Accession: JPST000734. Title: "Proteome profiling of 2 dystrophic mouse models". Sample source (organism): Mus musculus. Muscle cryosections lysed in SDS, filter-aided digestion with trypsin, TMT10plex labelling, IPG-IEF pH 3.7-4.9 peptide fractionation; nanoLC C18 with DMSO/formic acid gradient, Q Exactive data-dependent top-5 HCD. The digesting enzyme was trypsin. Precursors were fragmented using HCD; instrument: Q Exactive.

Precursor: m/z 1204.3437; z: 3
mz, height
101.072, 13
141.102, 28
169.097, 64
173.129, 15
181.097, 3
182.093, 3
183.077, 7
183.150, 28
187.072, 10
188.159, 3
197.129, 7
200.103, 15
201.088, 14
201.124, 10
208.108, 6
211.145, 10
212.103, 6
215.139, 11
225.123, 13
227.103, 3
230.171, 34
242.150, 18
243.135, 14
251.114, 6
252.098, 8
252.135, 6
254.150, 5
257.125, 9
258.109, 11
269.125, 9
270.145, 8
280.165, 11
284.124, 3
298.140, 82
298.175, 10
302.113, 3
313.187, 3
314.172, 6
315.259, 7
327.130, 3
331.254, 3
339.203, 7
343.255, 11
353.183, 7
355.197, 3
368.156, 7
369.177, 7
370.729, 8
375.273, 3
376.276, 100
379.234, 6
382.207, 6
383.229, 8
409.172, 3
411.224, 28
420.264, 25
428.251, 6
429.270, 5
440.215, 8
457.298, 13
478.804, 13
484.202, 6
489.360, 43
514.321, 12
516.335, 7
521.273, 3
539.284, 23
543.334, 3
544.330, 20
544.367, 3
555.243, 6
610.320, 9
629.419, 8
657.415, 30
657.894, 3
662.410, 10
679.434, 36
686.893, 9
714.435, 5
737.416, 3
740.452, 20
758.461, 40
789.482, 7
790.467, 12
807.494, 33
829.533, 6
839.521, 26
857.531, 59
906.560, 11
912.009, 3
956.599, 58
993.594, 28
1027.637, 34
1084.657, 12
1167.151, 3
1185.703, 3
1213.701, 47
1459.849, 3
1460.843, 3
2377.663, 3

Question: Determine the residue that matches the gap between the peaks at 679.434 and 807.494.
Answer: The difference is 128.060, which corresponds to glutamine (Q), residue mass 128.059.

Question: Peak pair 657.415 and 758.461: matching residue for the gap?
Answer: Measured gap 101.046 versus residue mass 101.048: a match to threonine (T).

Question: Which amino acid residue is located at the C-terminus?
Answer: K, that is, lysine.

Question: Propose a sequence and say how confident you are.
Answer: [TMT6plex]-LNSLTVVAGEPAELQASIEGAQPISVQW[Trp->Kynurenin]LK[TMT6plex] (prob. 90%)

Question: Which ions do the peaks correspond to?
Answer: 376.276 = y1 +K[TMT6plex]; 489.360 = y2 +L; 679.434 = y3 +W[Trp->Kynurenin]; 807.494 = y4 +Q; 906.560 = y5 +V; 993.594 = y6 +S; 1459.849 = y11; 343.255 = b1 +[TMT6plex]-L; 457.298 = b2 +N; 544.330 = b3 +S; 657.415 = b4 +L; 758.461 = b5 +T; 857.531 = b6 +V; 956.599 = b7 +V; 1027.637 = b8 +A; 1084.657 = b9 +G; 1213.701 = b10 +E; 662.410 = y3-17; 789.482 = y4-18; 790.467 = y4-17; 740.452 = b5-18; 839.521 = b6-18; 315.259 = a1; 516.335 = a3; 629.419 = a4; 829.533 = a6; 1185.703 = a10; 141.102 = int PA-28; 169.097 = int PA; 173.129 = int SL-28; 183.077 = int AE-18; 183.150 = int PI-28; 187.072 = int GE; 197.129 = int LT-18; 200.103 = int QA; 201.088 = int AE; 201.124 = int SL; 211.145 = int PI; 215.139 = int LT; 225.123 = int EL-18; 227.103 = int EP; 242.150 = int LQ; 243.135 = int EL; 257.125 = int GAQ; 258.109 = int AGE; 280.165 = int PIS-18; 284.124 = int GEP; 298.140 = int EPA; 298.175 = int PIS; 313.187 = int LQA; 314.172 = int AEL; 339.203 = int QPI; 411.224 = int PAEL; 428.251 = int ISVQ; 539.284 = int PAELQ; 610.320 = int PAELQA; 101.072 = imm. Q; 230.171 = cleaved tag; 1460.843 = y11+i

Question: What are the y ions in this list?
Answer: y1, y2, y3, y4, y5, y6 and y11.

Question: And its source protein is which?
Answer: Titin (Ttn, A2ASS6), residues 6504 to 6533.